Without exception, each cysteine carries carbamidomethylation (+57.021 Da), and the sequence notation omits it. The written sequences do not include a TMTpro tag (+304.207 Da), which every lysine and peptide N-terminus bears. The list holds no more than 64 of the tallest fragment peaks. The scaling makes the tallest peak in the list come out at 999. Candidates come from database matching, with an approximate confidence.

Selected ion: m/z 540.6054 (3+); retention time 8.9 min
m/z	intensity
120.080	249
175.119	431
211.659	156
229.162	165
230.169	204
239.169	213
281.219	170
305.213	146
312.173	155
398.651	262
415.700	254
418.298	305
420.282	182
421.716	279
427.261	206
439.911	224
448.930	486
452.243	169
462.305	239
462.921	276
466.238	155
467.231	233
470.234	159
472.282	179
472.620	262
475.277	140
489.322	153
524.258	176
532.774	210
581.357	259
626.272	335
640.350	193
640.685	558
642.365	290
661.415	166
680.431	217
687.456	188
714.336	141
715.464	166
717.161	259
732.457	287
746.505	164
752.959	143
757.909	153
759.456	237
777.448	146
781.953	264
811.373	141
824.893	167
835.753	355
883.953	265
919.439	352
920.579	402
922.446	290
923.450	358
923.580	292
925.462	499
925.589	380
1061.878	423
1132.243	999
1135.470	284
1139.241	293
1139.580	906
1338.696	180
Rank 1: LLSNMMCQYR
Certainty: strong, 90%
Chemical formula: C62[13C]7H115N17[15N]2O19S3
Theoretical neutral mass: 1618.7954 Da
Precursor mass error: -0.7 ppm
Share of listed intensity explained: 10%
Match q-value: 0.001
Source protein: Proteasome subunit beta type-8 (PSMB8, P28062)
Position in protein: 154-163
Precursor neutral mass: 1618.794 Da
Labelled peaks:
* 175.119 = y1
* 305.213 = cleaved tag
* 418.298 = b1
* 466.238 = y3
* 626.272 = y4
* 732.457 = b4

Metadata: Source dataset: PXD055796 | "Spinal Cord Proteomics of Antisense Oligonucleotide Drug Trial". Organism of origin: Homo sapiens. The sample: run type: fraction series; material: spinal cord tissue; extract: high-pH reversed-phase peptide fraction; fraction: 28. Digestion was done with trypsin. Setup: Orbitrap Astral, HCD.